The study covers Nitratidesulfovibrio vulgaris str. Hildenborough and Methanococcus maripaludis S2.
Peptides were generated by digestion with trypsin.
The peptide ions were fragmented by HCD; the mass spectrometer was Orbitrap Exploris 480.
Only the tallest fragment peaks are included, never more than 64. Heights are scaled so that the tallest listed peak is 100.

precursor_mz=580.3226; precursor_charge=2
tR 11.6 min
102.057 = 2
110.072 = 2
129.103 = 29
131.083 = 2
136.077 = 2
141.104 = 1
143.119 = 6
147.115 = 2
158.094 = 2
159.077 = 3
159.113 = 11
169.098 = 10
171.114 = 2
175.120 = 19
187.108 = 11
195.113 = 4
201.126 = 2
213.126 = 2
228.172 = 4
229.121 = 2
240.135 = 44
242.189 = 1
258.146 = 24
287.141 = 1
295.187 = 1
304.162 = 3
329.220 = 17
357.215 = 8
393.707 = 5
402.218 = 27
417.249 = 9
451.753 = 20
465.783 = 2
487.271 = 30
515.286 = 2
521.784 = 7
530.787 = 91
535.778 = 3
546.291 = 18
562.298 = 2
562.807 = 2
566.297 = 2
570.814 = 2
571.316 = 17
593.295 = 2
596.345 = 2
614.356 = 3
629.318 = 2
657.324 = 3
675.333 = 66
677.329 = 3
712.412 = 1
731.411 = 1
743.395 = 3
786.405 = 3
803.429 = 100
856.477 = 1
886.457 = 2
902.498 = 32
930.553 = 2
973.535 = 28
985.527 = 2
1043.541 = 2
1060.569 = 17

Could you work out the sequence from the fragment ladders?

A precursor at m/z 580.3226 with charge 2+ means a neutral mass of 1158.631 Da.

y series, read from the C-terminus, starting from water plus a proton (19.018):
y1 175.120: +156.102 = R
y2 304.162: +129.042 = E
y3 417.249: +113.087 = L/I
y4 546.291: +129.042 = E
y5 675.333: +129.042 = E
y6 803.429: +128.096 = K
y7 902.498: +99.069 = V
y8 973.535: +71.037 = A
y9 1060.569: +87.034 = S
From the end of the y ladder to the whole peptide (MH+): 99.07 = V

b ions read from the N-terminal end; the starting point is a proton (1.007):
b2 187.108: +186.101 = possibly S + V
b3 258.146: +71.038 = A
b4 357.215: +99.069 = V
b6 614.356: +257.141 = possibly E + K, or R + T
b7 743.395: +129.039 = E
b8 856.477: +113.082 = L/I
b9 985.527: +129.050 = E
From the last b ion to the whole peptide (MH+, less water): 156.10 = R

Sequence matched: VSAVKEELER (theoretical mass 1158.624 Da). Telling L from I takes more than these masses.

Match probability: 99%
Fragment matches: y1 (175.12), y2 (304.16), y3 (417.25), y4 (546.29), y5 (675.33), y6 (803.43), y6++ (402.22), y7 (902.50), y7++ (451.75), y8 (973.54), y8++ (487.27), y9 (1060.57), y9++ (530.79), b2 (187.11), b3 (258.15), b4 (357.22), b6 (614.36), b7 (743.40), b8 (856.48), b9 (985.53), y1-NH3 (158.09), y5-H2O (657.32), y6-NH3 (786.41), y6-NH3++ (393.71), y9-NH3 (1043.54), y9-H2O++ (521.78), b2-H2O (169.10), b3-H2O (240.14), b6-H2O (596.35), a2 (159.11), a4 (329.22), prec-H2O++ (571.32), internal SA-CO (131.08), internal AV-CO (143.12), internal SA (159.08), internal AV (171.11), internal VK (228.17), Imm-E (102.06)